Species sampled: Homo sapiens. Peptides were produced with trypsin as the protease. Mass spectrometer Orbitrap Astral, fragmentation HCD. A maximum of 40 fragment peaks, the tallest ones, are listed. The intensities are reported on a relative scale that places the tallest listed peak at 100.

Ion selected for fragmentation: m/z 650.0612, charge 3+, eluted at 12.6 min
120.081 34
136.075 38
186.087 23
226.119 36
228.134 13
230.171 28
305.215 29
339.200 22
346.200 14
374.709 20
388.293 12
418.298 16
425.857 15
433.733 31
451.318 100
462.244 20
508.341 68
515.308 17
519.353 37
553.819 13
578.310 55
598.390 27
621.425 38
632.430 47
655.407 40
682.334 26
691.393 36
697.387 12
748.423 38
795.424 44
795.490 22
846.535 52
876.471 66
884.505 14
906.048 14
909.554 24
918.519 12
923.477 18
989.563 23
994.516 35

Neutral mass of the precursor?
That works out to 1947.162 Da: (m/z − 1.00728) × 3.

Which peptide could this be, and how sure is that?
[TMTpro]-SDALGQILPQLGK[TMTpro] (prob. 99%)

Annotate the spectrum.
305.215 whole tag | 339.200 internal LPQ | 451.318 y1 | 508.341 y2 | 578.310 b3 | 621.425 y3 | 691.393 b4 | 846.535 y5 | 876.471 b6 | 989.563 b7

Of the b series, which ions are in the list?
b3, b4, b6 and b7.

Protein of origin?
Phosphatidate phosphatase LPIN2 (LPIN2, Q92539), residues 697 to 709.

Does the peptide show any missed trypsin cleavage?
None present.